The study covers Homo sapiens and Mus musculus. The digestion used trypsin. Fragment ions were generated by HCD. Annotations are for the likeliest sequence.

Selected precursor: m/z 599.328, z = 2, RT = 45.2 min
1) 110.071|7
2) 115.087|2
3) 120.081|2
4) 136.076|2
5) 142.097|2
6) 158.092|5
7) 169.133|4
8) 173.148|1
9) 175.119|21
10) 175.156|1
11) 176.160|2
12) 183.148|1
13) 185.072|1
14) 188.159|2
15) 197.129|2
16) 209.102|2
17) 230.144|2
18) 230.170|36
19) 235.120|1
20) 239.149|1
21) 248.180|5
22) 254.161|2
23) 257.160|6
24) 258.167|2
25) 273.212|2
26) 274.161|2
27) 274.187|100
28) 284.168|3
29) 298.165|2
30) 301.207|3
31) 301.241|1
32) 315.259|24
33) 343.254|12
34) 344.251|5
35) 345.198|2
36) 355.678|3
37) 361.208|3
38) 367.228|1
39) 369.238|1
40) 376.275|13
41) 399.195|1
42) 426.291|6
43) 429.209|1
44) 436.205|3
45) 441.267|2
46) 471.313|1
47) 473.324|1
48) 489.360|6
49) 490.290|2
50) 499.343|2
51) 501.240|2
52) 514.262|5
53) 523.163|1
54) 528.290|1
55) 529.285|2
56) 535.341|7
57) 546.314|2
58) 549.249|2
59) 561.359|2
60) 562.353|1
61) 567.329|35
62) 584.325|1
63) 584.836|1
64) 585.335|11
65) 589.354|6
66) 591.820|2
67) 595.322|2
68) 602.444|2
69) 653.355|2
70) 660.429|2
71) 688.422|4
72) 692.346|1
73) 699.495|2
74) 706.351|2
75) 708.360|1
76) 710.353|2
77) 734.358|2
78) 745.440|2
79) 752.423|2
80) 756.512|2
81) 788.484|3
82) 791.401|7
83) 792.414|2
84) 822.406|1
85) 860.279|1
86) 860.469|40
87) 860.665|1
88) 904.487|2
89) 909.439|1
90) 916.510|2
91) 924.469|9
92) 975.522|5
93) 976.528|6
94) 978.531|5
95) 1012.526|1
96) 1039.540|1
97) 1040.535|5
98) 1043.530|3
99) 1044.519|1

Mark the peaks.
ion	m/z
y1	175.12
y2	274.19
y6	708.36
b1	343.25
b2	490.29
b3	653.36
b4	752.42
b6	924.47
y1-NH3	158.09
y2-NH3	257.16
y4-NH3	429.21
y7-CH4SO	791.40
b2-CH4SO	426.29
b3-CH4SO	589.35
b4-CH4SO	688.42
b5-CH4SO	745.44
b6-CH4SO	860.47
a1	315.26
precursor-CH4SO²⁺	567.33
imm. Y	136.08
tag ion	230.17

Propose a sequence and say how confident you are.
[TMT6plex]-IM[Oxidation]YVGDVR
Confidence: 98%

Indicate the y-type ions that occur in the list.
y1, y2 and y6.